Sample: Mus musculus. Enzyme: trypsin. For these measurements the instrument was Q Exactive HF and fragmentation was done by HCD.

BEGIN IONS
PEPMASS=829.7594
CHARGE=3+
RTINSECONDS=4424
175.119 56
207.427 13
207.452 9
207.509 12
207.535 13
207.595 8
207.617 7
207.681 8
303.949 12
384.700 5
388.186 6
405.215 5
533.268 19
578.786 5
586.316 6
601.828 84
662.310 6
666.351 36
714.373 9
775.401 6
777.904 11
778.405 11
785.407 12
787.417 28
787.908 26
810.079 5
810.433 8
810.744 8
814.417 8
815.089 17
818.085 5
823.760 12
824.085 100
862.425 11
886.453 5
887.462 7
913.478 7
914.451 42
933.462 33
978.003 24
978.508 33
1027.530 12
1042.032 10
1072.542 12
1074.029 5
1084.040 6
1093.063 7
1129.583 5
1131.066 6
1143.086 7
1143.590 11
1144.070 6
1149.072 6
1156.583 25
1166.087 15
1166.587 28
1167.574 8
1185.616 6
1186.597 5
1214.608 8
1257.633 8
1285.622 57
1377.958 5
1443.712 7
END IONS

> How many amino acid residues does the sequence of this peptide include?
Residue count: 21.

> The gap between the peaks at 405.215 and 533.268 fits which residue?
The gap amounts to 128.053; the matching residue is glutamine (Q) at residue mass 128.059.

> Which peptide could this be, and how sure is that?
RANLMQAEIEELRASLEQTER (prob. 99%)

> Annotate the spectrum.
175.12 (y1 +R), 405.22 (y3 +TE), 533.27 (y4 +Q), 662.31 (y5 +E), 775.40 (y6 +L), 862.43 (y7 +S), 933.46 (y8 +A), 601.83 (y10^2 +LR), 666.35 (y11^2 +E), 787.42 (y13^2 +IE), 887.46 (y15^2 +AE), 1166.09 (y20^2), 586.32 (b5), 714.37 (b6 +Q), 785.41 (b7 +A), 914.45 (b8 +E), 1027.53 (b9 +I), 1156.58 (b10 +E), 578.79 (b10^2), 1285.62 (b11 +E), 777.90 (b13^2 +LR), 913.48 (b16^2 +ASL), 978.00 (b17^2 +E), 1042.03 (b18^2 +Q), 388.19 (y3-17), 1072.54 (y9-17), 1185.62 (y10-17), 1443.71 (y12-17), 778.41 (y13-18^2), 384.70 (b7-17^2), 1084.04 (b19-17^2), 886.45 (a8), 1257.63 (a11), 823.76 (precursor-18^3), 824.09 (precursor-17^3), 978.51 (b17^2+i), 1166.59 (y20^2+i)

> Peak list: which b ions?
b5, b6, b7, b8, b9, b10, b11, b13, b16, b17 and b18.

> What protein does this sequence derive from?
Myosin-4 (Myh4, Q5SX39), residues 1681 to 1701.

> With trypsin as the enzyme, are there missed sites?
Yes: after R1 and R13 (2 in all).

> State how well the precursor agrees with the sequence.
The mass error is +0.7 ppm, as the calculated m/z is 829.7589.